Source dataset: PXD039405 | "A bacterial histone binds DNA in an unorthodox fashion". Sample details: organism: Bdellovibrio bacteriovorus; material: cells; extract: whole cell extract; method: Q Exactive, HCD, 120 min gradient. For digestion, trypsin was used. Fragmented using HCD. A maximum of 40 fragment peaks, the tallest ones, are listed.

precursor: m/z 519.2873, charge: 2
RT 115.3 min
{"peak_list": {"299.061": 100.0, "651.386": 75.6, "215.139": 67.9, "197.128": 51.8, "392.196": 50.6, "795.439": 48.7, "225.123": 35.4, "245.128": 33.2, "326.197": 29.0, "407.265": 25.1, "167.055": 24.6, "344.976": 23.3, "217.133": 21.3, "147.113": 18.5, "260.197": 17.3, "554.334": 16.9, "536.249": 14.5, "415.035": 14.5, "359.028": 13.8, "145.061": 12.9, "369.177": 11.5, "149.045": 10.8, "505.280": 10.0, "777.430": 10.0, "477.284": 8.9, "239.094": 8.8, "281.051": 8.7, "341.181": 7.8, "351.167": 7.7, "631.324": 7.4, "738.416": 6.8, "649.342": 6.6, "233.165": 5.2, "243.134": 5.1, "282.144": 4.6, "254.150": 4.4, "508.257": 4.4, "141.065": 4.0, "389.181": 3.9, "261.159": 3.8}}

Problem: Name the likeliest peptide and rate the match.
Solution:
#1 ELGSPFFIK (prob. 0.99)

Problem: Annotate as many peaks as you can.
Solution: 147.113 = y1, 260.197 = y2, 407.265 = y3, 554.334 = y4, 651.386 = y5, 326.197 = y5++, 738.416 = y6, 795.439 = y7, 243.134 = b2, 777.430 = y7-H2O, 225.123 = b2-H2O, 282.144 = b3-H2O, 369.177 = b4-H2O, 215.139 = a2, 145.061 = GS internal, 217.133 = PF-CO internal, 233.165 = FI-CO internal, 245.128 = PF internal, 261.159 = FI internal, 389.181 = GSPF internal, 392.196 = PFF internal, 505.280 = PFFI internal

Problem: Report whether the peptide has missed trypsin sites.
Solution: No, none.

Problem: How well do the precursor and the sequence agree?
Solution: The m/z calculates to 519.2869, so the error is +0.7 ppm.

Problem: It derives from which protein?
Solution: D-alanine--D-alanine ligase (ddl, Q6MQ94, Bdellovibrio bacteriovorus), residues 175 to 183.